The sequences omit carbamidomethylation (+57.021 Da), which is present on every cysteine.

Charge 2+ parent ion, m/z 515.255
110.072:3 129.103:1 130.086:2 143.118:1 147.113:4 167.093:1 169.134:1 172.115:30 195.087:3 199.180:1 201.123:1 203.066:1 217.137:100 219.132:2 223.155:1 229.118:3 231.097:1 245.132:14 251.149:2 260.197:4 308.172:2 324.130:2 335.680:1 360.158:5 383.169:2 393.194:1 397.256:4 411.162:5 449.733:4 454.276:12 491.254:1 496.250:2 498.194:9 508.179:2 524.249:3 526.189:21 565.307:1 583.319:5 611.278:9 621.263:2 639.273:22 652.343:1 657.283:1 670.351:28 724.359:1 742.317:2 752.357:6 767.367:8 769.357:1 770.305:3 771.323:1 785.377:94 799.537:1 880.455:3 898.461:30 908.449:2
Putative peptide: MLDSEGHIK (confidence 99%)
Modifications: none; Molecular formula: C43H72N12O15S; Calculated mass: 1028.4961 Da; Intensity explained: 73%; Measured neutral mass: 1028.495 Da; Order not shown by the fragments: none
Peaks accounted for:
110.072 3 imm. H
129.103 1 y1-H2O
130.086 2 y1-NH3
143.118 1 ?
147.113 4 y1
167.093 1 GH-CO internal
169.134 1 ?
172.115 30 ?
195.087 3 GH internal
199.180 1 ?
201.123 1 LD-CO internal
203.066 1 DS internal
217.137 100 a2
219.132 2 ?
223.155 1 HI-CO internal
229.118 3 LD internal
231.097 1 ?
245.132 14 b2
251.149 2 HI internal
260.197 4 y2
308.172 2 GHI internal
324.130 2 EGH internal
335.680 1 y6(2+)
360.158 5 b3
383.169 2 ?
393.194 1 y7(2+)
397.256 4 y3
411.162 5 SEGH internal
449.733 4 y8(2+)
454.276 12 y4
491.254 1 ?
496.250 2 ?
498.194 9 ?
508.179 2 ?
524.249 3 ?
526.189 21 ?
565.307 1 y5-H2O
583.319 5 y5
611.278 9 ?
621.263 2 ?
639.273 22 ?
652.343 1 y6-H2O
657.283 1 ?
670.351 28 y6
724.359 1 ?
742.317 2 ?
752.357 6 ?
767.367 8 y7-H2O
769.357 1 ?
770.305 3 ?
771.323 1 ?
785.377 94 y7
799.537 1 ?
880.455 3 y8-H2O
898.461 30 y8
908.449 2 ?

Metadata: Sampled organism(s): Homo sapiens. The spectra were recorded with HCD fragmentation.